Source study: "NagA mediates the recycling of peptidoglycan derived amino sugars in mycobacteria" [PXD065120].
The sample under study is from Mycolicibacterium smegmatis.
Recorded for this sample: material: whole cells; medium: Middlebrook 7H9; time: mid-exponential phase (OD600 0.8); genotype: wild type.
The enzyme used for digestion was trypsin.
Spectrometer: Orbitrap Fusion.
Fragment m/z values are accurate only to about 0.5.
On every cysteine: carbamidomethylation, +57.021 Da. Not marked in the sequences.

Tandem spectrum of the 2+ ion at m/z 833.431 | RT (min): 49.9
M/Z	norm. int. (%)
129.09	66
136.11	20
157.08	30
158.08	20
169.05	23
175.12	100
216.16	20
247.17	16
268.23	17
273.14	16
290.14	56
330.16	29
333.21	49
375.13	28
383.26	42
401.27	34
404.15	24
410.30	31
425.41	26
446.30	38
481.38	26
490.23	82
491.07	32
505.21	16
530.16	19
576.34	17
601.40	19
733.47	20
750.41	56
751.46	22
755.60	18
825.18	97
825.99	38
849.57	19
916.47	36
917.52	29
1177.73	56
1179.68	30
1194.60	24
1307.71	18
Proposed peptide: RHEVLDVIVDAEDR - 99%
Mods: none; Calculated mass: 1664.8482 Da; Share of listed intensity explained: 44%; Neutral mass: 1664.847 Da
Fragment ions:
  175.12 y1
  290.14 y2
  490.23 y4
  916.47 y8
  755.60 y13^2+
  750.41 b6
  849.57 b7
  425.41 b7^2+
  157.08 y1-H2O
  273.14 y2-NH3
  505.21 b4-NH3
  733.47 b6-NH3
  129.09 a1
  491.07 y4 isotope
  751.46 b6 isotope